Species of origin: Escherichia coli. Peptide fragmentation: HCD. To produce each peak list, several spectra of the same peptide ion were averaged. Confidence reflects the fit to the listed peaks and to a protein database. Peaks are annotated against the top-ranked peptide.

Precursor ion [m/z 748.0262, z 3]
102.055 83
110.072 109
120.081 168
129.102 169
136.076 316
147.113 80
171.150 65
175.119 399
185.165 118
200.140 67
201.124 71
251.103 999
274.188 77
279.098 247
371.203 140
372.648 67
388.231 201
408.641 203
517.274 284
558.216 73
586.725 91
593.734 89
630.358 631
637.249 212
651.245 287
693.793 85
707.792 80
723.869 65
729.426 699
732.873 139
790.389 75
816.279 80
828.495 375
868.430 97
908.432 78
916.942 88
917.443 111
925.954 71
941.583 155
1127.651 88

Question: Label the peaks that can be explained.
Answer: E immonium at 102.055, Y immonium at 136.076, y(1) at 175.119, a(2) at 251.103, y(2) at 274.188, b(2) at 279.098, y(3)-NH3 at 371.203, y(3) at 388.231, y(4) at 517.274, y(5) at 630.358, y(6) at 729.426, y(14)²⁺ at 790.389, b(7) at 816.279, y(7) at 828.495, y(16)²⁺ at 868.430, y(17)-H2O²⁺ at 916.942, y(17)-NH3²⁺ at 917.443, y(17)²⁺ at 925.954, y(8) at 941.583, y(10) at 1127.651

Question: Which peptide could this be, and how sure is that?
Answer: DYLDGVDVAEGELVVLENVR with a potassium ion in place of a proton (+37.956 Da) (unlocalised) (99%)